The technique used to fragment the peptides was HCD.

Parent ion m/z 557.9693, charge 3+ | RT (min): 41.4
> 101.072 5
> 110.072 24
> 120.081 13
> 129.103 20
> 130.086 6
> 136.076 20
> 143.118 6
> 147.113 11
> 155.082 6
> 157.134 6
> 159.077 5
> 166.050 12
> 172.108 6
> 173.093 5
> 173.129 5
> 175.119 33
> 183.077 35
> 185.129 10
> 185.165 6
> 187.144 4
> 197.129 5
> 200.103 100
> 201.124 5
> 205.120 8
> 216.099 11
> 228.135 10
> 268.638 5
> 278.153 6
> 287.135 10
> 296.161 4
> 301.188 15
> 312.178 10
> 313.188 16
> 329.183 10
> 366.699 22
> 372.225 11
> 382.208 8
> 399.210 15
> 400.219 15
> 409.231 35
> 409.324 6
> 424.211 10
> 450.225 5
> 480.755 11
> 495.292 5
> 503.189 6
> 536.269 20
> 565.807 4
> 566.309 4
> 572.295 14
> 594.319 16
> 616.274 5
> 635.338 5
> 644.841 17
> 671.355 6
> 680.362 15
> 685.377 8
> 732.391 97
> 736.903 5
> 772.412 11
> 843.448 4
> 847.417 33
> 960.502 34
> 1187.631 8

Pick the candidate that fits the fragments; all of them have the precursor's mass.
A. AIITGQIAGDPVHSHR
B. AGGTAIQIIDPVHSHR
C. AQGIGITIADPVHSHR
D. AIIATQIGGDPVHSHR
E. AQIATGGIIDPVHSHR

Selected: E, AQIATGGIIDPVHSHR. Ion types: b and y; matched: 11 for A, 14 for B, 12 for C, 11 for D and 20 for E.

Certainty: very high, 99%
Fragment annotation:
ion	m/z
b2	200.103
y6	732.391
b2-NH3	183.077
y8	960.502
y1	175.119
y7	847.417
imm. H	110.072
y6++	366.699
y4	536.269
y12++	644.841
y11++	594.319
b3	313.188
y13++	680.362
y3	399.210
int(TGG)	216.099
y8++	480.755
int(TGGI)	329.183
int(IA)	185.129
y7++	424.211
int(ATGG)	287.135
y2	312.178
int(GGI)	228.135
y11	1187.631
int(IA-CO)	157.134
a2	172.108
int(AT-H2O)	155.082
y13-H2O++	671.355
y14++	736.903
int(AT)	173.093
int(PV)	197.129
imm. Q	101.072
y4++	268.638
int(TG)	159.077
y5	635.338
b3-NH3	296.161
y10++ isotope	566.309
y10++	565.807